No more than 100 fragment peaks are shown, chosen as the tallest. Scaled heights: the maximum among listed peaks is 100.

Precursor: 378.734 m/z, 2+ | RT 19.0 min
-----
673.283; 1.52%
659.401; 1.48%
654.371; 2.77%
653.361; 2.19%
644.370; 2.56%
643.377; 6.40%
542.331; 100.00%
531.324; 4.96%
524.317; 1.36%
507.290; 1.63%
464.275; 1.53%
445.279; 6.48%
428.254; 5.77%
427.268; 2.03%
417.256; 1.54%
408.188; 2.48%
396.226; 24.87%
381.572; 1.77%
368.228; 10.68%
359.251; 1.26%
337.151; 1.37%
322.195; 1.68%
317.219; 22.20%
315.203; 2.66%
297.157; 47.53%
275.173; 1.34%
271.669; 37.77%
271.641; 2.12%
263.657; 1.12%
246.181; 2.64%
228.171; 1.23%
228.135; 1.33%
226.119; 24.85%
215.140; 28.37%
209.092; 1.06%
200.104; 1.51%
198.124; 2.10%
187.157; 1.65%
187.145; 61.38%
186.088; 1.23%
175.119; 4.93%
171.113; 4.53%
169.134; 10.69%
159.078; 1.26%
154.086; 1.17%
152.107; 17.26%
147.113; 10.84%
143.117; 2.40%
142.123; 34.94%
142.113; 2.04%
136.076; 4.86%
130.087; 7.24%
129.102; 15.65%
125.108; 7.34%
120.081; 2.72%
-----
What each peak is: 542.331 [y5], 187.145 [a2], 297.157 [int. PQA], 271.669 [y5++], 215.140 [b2], 396.226 [int. PQAV], 226.119 [int. PQ], 317.219 [y3], 129.102 [y1-H2O], 147.113 [y1], 130.087 [y1-NH3], 445.279 [y4], 643.377 [y6], 428.254 [y4-NH3], 171.113 [int. AV], 246.181 [y2], 143.117 [int. AV-CO], 198.124 [int. PQ-CO], 427.268 [y4-H2O], 322.195 [y6++], 200.104 [int. QA], 228.171 [y2-H2O]
Interpretation: LTPQAVK (confidence 99%)
PTMs: none; Chemical formula: C34H61N9O10; Explained intensity: 75%; Cleavages seen: 6 of 6; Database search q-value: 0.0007; Order not fixed by the main ion series: none

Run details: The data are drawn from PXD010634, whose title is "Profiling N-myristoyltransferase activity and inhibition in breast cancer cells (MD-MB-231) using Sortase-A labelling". The material is from Homo sapiens. Digestion was done with trypsin. Fragment spectra were generated by HCD and measured on Q Exactive.